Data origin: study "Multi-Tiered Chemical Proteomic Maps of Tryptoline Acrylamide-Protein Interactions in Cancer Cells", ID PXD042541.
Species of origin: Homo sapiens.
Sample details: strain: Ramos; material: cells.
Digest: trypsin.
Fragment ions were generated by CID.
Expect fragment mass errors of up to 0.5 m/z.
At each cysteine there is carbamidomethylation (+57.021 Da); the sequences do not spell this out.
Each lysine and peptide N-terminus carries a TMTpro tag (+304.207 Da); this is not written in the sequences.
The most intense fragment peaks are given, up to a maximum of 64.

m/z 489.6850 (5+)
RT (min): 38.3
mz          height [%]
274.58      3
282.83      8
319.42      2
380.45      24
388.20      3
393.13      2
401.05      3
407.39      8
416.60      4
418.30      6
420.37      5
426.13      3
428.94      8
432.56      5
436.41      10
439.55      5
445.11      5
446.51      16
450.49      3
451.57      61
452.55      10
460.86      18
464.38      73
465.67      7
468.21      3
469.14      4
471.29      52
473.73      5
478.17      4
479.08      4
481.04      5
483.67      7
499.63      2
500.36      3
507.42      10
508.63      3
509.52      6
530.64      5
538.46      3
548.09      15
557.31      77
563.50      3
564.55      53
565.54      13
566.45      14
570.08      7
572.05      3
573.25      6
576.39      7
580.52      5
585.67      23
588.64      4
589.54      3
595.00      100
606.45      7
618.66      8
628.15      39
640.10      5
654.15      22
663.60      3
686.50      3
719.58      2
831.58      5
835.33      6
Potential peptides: {"DGELHIAEHPAGHLVLK": "99%"}
Modified residues: only the fixed ones
Molecular formula: C98[13C]14H180N26[15N]4O30
Calculated monoisotopic mass: 2443.3833 Da
Precursor mass error: +2.2 ppm
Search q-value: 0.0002
Protein: Pumilio homolog 3 (PUM3, Q15397)
Residues: 543-559
Precursor neutral mass: 2443.389 Da
Fragment assignments:
  595.00 b14(3+)
  557.31 b13(3+)
  451.57 y1
  564.55 y2
  628.15 b15(3+)
  380.45 y8(3+)
  585.67 b8(2+)
  654.15 b9(2+)
  565.54 y2 isotope
  436.41 b9(3+)
  452.55 y1 isotope
  428.94 b5(2+)
  606.45 b3
  663.60 y3